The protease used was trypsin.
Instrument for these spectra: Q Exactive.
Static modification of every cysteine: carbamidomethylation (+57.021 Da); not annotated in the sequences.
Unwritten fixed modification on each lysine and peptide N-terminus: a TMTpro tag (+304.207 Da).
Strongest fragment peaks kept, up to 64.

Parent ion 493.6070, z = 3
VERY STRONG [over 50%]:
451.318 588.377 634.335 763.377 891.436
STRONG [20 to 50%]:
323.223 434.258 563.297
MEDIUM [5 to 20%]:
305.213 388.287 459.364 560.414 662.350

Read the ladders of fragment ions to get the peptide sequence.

A precursor at m/z 493.6070 with charge 3+ means a neutral mass of 1477.799 Da.

b ions, from the N-terminus, starting at a proton (1.007):
b1 434.258: +433.251 = E with the terminal +304.21
b2 563.297: +129.039 = E
b3 634.335: +71.038 = A
b4 763.377: +129.042 = E
b5 891.436: +128.059 = Q
Between the last b ion and the whole peptide (MH+ - H2O): 569.36 = possibly H + K(+304.21) (order not shown)

Together the steps give EEAEQ{569.36}, with each open stretch written as its mass.

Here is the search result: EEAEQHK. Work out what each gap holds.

569.36 = HK(+304.21) (calculated 569.361)
The whole peptide comes to 1477.802 Da, against 1477.799 measured.

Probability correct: 0.99
Peak labels:
305.213 → tag ion
434.258 → b1
451.318 → y1
563.297 → b2
588.377 → y2
634.335 → b3
763.377 → b4
891.436 → b5